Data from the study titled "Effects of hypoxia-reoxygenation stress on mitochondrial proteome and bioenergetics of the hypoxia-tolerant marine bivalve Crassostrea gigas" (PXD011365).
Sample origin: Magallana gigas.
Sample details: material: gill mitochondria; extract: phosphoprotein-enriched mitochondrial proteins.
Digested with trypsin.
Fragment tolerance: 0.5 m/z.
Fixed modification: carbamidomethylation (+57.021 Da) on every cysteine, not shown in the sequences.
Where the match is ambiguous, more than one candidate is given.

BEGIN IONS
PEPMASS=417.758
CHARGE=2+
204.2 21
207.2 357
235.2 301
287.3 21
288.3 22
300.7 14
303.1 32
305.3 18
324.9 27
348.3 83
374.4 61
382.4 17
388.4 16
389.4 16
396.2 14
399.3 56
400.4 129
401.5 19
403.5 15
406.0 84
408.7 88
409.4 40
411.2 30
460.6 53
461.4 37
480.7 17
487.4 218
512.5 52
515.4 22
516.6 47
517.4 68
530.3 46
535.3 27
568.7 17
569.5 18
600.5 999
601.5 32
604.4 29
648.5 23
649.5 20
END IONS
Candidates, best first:
#1 SFLLNLK: good, 85%
Modifications: none
Matched intensity: 68%
Bonds covered: 3 of 6
Protein match: SAM domain-containing protein (CGI_10017842, K1RET5)
Residues: 123-129
Stretches of unproven order: S1-F2, N5-K7
Peaks accounted for: y3+ 374.4, y4+ 487.4, y5+ 600.5, b2+ 235.2, b3+ 348.3, b4+ 461.4, a2+ 207.2, precursor-H2O++ 408.7, y5+ 13C 601.5